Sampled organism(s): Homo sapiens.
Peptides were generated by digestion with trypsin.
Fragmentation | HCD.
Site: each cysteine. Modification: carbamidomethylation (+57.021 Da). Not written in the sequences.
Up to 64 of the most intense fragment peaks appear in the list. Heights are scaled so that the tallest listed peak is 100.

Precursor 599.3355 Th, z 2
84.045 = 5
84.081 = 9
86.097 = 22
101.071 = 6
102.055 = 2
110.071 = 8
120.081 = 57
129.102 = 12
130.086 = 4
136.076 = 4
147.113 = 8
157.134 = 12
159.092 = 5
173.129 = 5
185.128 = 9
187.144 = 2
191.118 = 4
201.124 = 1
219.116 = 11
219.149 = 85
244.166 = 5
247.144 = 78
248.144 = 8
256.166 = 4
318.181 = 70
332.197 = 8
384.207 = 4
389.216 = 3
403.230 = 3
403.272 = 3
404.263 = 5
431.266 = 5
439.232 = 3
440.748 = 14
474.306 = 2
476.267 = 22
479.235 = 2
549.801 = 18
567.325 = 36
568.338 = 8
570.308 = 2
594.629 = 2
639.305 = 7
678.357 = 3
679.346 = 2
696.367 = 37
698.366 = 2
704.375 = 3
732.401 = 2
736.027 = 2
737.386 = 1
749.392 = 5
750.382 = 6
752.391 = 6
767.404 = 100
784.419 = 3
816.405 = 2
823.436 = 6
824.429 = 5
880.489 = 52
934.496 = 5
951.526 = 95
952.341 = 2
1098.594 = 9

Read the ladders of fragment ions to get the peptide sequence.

For the precursor at m/z 599.3355 in charge state 2+, the neutral mass is 1196.656 Da.

y ions in order from the C-terminus, measured from water plus a proton (19.018):
y1 147.113: +128.095 = K
y3 404.263: +257.150 = a gap consistent with E + K, or R + T
y4 567.325: +163.062 = Y
y5 696.367: +129.042 = E
y6 767.404: +71.037 = A
y7 880.489: +113.085 = L/I
y8 951.526: +71.037 = A
y9 1098.594: +147.068 = F
Delta (MH+ - last y): 99.07 = V

b-ion series, N-terminus onward, starting at 1.007 (a proton):
b2 247.144: +246.137 = a gap consistent with F + V
b3 318.181: +71.037 = A
b4 431.266: +113.085 = L/I

Sequence with mass gaps: VFALAEY(257.150 Da)K. L = Leu or Ile.

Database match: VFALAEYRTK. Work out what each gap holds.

The gap of 257.150 is RT, calculated 257.149.
The whole peptide comes to 1196.655 Da, against 1196.656 measured.

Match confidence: very strong
Peak identities: {"147.11": "y1", "404.26": "y3", "567.33": "y4", "696.37": "y5", "767.40": "y6", "384.21": "y6 2+", "880.49": "y7", "440.75": "y7 2+", "951.53": "y8", "476.27": "y8 2+", "1098.59": "y9", "549.80": "y9 2+", "247.14": "b2", "318.18": "b3", "431.27": "b4", "129.10": "y1-H2O", "130.09": "y1-NH3", "678.36": "y5-H2O", "679.35": "y5-NH3", "749.39": "y6-H2O", "750.38": "y6-NH3", "934.50": "y8-NH3", "219.15": "a2", "403.27": "a4", "157.13": "int. AL-CO", "185.13": "int. AL", "256.17": "int. ALA", "332.20": "int. FAL", "84.05": "imm E-H2O", "84.08": "imm K-NH3", "86.10": "imm L/I", "102.06": "imm E", "120.08": "imm F", "136.08": "imm Y"}